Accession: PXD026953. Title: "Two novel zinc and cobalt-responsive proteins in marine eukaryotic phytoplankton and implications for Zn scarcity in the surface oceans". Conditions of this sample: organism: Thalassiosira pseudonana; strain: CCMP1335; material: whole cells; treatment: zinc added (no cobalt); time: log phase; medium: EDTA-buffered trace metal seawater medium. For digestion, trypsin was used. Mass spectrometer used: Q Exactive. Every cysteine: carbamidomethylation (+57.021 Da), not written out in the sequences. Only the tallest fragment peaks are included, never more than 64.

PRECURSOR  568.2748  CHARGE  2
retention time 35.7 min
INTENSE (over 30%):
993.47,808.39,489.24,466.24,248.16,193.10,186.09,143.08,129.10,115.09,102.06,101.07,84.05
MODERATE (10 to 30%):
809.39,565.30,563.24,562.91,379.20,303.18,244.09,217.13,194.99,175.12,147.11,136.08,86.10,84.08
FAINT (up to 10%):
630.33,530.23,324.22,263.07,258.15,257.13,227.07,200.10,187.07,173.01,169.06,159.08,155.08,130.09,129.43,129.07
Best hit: AAGQDQVSMTK
Reliability: secure, 99%
Formula: C45H78N14O18S | Monoisotopic mass: 1134.5339 Da | Precursor error: +1.0 ppm | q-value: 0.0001 | Source protein: Transmembrane 9 superfamily member (THAPSDRAFT_40496, B8C0G6) | Residues: 54-64 | Precursor neutral mass: 1134.535 Da
Explained peaks:
| m/z | ion |
|---|---|
| 147.11 | y1 |
| 248.16 | y2 |
| 379.20 | y3 |
| 466.24 | y4 |
| 565.30 | y5 |
| 808.39 | y7 |
| 993.47 | y9 |
| 143.08 | b2 |
| 200.10 | b3 |
| 129.10 | y1-H2O |
| 130.09 | y1-NH3 |
| 115.09 | a2 |
| 129.07 | internal AG |
| 186.09 | internal GQ |
| 244.09 | internal QD |
| 257.13 | internal AGQ |
| 84.05 | immonium Q-NH3 |
| 84.08 | immonium K-NH3 |
| 101.07 | immonium Q |